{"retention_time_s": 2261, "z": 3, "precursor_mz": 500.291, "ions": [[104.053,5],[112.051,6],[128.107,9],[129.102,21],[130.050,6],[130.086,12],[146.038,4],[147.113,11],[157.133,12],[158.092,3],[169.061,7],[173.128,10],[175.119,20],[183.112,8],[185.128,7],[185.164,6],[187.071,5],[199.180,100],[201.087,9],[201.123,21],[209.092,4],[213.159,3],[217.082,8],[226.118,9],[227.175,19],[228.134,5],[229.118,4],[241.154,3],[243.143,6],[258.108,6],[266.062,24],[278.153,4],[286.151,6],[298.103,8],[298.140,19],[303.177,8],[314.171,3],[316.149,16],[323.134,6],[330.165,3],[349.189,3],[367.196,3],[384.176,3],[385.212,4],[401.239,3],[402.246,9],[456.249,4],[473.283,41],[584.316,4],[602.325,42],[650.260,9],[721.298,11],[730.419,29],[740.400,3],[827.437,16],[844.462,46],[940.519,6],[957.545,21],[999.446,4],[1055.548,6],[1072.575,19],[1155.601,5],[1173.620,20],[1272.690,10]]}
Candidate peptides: {"LIVTDINKEAVQR": "secure, 99%"}
PTMs: none; Formula: C65H115N19O21; Theoretical neutral mass: 1497.8515 Da; Stretches of unproven order: none
Assigned peaks:
* 199.180 = a2
* 844.462 = y7
* 602.325 = y5
* 473.283 = y4
* 730.419 = y6
* 201.123 = int(VT)
* 957.545 = y8
* 1173.620 = y10
* 175.119 = y1
* 1072.575 = y9
* 227.175 = b2
* 298.140 = int(VTD-H2O)
* 316.149 = int(VTD)
* 827.437 = y7-NH3
* 173.128 = int(VT-CO)
* 1272.690 = y11
* 402.246 = y3
* 201.087 = int(EA)
* 303.177 = y2
* 183.112 = int(VT-H2O)
* 217.082 = int(TD)
* 940.519 = y8-NH3
* 185.164 = int(IV-CO)
* 243.143 = int(NK)
* 286.151 = y2-NH3
* 1055.548 = y9-NH3
* 1155.601 = y10-H2O
* 228.134 = int(IN)
* 584.316 = y5-H2O
* 229.118 = int(DI)
* 213.159 = int(IV)
* 330.165 = int(TDI)
* 158.092 = y1-NH3

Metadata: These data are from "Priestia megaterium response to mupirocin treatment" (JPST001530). The analysed material came from Priestia megaterium NBRC 15308 = ATCC 14581. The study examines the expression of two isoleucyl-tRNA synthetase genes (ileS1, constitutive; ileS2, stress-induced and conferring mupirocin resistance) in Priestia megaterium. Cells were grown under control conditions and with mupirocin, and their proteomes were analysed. Experimental condition: strain: NBRC 15308 (ATCC 14581). Proteins were subjected to digestion with trypsin. Spectra from Q Exactive.